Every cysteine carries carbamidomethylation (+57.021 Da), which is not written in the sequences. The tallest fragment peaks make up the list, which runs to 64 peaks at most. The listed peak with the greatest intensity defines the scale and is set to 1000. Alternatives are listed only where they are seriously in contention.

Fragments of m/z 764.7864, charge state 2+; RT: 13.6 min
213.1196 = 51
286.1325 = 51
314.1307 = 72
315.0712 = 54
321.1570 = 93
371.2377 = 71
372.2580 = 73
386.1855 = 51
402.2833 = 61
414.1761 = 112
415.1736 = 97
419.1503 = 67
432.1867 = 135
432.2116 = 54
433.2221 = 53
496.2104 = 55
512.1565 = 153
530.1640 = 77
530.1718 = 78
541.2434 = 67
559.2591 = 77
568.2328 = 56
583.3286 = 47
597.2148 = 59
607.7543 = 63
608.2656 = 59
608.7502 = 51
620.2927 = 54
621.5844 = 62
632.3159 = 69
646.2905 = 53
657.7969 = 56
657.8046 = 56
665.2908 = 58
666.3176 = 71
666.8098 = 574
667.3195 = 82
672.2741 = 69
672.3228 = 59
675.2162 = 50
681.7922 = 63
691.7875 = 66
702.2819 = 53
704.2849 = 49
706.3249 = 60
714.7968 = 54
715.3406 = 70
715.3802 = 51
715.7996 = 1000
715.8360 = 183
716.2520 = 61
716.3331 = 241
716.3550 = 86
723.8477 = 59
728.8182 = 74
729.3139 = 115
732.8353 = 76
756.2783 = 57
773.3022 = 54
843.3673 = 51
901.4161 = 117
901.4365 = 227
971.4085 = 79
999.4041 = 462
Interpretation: S[Phospho]FSQPEAGGS[Phospho]HHK
Confidence: 85%
Other possibilities: SFS[Phospho]QPEAGGS[Phospho]HHK 5%
Modifications: phosphorylation on S1 and phosphorylation on S10
Formula: C58H87N19O26P2
Calculated mass: 1527.5545 Da
Mass error: +2.5 ppm
Cleavages seen: 4 of 12
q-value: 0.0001
Source protein: Heterogeneous nuclear ribonucleoprotein L-like (HNRNPLL, Q8WVV9)
Residues: 59-71
Observed mass: 1527.558 Da
Order not shown by the fragments: S1-F2, S3-Q4, P5-E6, G8-K13
Peak labels for the first candidate:
213.1196 = 51 <unassigned>
286.1325 = 51 <unassigned>
314.1307 = 72 <unassigned>
315.0712 = 54 <b2+>
321.1570 = 93 <unassigned>
371.2377 = 71 <unassigned>
372.2580 = 73 <unassigned>
386.1855 = 51 <unassigned>
402.2833 = 61 <unassigned>
414.1761 = 112 <unassigned>
415.1736 = 97 <unassigned>
419.1503 = 67 <unassigned>
432.1867 = 135 <b4-H3PO4+>
432.2116 = 54 <unassigned>
433.2221 = 53 <unassigned>
496.2104 = 55 <unassigned>
512.1565 = 153 <b4-H2O+>
530.1640 = 77 <b4+>
530.1718 = 78 <unassigned>
541.2434 = 67 <unassigned>
559.2591 = 77 <unassigned>
568.2328 = 56 <unassigned>
583.3286 = 47 <unassigned>
597.2148 = 59 <unassigned>
607.7543 = 63 <y11++>
608.2656 = 59 <unassigned>
608.7502 = 51 <unassigned>
620.2927 = 54 <unassigned>
621.5844 = 62 <unassigned>
632.3159 = 69 <unassigned>
646.2905 = 53 <unassigned>
657.7969 = 56 <unassigned>
657.8046 = 56 <unassigned>
665.2908 = 58 <unassigned>
666.3176 = 71 <unassigned>
666.8098 = 574 <unassigned>
667.3195 = 82 <unassigned>
672.2741 = 69 <y12-H2O++>
672.3228 = 59 <unassigned>
675.2162 = 50 <unassigned>
681.7922 = 63 <unassigned>
691.7875 = 66 <unassigned>
702.2819 = 53 <y6+>
704.2849 = 49 <unassigned>
706.3249 = 60 <unassigned>
714.7968 = 54 <unassigned>
715.3406 = 70 <unassigned>
715.3802 = 51 <unassigned>
715.7996 = 1000 <precursor-H3PO4++>
715.8360 = 183 <unassigned>
716.2520 = 61 <unassigned>
716.3331 = 241 <unassigned>
716.3550 = 86 <unassigned>
723.8477 = 59 <unassigned>
728.8182 = 74 <unassigned>
729.3139 = 115 <b7-H3PO4+>
732.8353 = 76 <unassigned>
756.2783 = 57 <precursor-NH3++>
773.3022 = 54 <y7+>
843.3673 = 51 <b9-H3PO4+>
901.4161 = 117 <unassigned>
901.4365 = 227 <y9-H3PO4+>
971.4085 = 79 <unassigned>
999.4041 = 462 <y9+>

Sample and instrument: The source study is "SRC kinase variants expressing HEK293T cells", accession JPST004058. The specimen is from Homo sapiens. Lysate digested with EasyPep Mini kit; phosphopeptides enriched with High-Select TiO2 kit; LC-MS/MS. Sample conditions: strain: HEK293T; material: cell lysate; extract: TiO2 phosphopeptide enrichment; genotype: GFP only (control). Cleaved with trypsin.